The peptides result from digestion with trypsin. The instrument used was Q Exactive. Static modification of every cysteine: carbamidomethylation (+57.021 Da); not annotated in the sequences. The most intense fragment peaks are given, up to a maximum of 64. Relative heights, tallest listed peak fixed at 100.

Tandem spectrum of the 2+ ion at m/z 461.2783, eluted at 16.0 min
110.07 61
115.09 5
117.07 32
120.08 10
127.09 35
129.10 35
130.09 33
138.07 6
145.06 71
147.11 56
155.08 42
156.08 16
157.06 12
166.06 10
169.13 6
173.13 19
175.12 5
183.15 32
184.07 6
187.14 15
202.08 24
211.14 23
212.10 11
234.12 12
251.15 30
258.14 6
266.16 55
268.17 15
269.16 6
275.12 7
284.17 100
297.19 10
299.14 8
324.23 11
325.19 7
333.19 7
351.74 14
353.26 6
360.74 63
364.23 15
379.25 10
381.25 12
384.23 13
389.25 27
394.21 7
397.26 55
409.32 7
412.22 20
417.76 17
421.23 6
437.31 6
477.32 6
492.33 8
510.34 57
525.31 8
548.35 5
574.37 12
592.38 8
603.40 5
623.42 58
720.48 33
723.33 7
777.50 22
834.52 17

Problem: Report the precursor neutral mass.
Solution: 920.542 Da; that is (m/z − 1.00728) times 2.

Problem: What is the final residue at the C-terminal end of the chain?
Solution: K = lysine.

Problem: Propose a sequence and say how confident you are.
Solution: SGGPLIIHK (99%)

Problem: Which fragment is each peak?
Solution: 147.11 [y1]; 284.17 [y2]; 397.26 [y3]; 510.34 [y4]; 623.42 [y5]; 720.48 [y6]; 360.74 [y6 2+]; 777.50 [y7]; 389.25 [y7 2+]; 834.52 [y8]; 417.76 [y8 2+]; 145.06 [b2]; 202.08 [b3]; 299.14 [b4]; 412.22 [b5]; 525.31 [b6]; 129.10 [y1-H2O]; 130.09 [y1-NH3]; 266.16 [y2-H2O]; 379.25 [y3-H2O]; 492.33 [y4-H2O]; 184.07 [b3-H2O]; 394.21 [b5-H2O]; 117.07 [a2]; 384.23 [a5]; 127.09 [int(GP-CO)]; 155.08 [int(GP)]; 183.15 [int(PL-CO)]; 211.14 [int(PL)]; 212.10 [int(GGP)]; 251.15 [int(IH)]; 268.17 [int(GPL)]; 324.23 [int(PLI)]; 325.19 [int(GGPL)]; 364.23 [int(IIH)]; 381.25 [int(GPLI)]; 437.31 [int(PLII)]; 477.32 [int(LIIH)]; 574.37 [int(PLIIH)]; 110.07 [imm. H]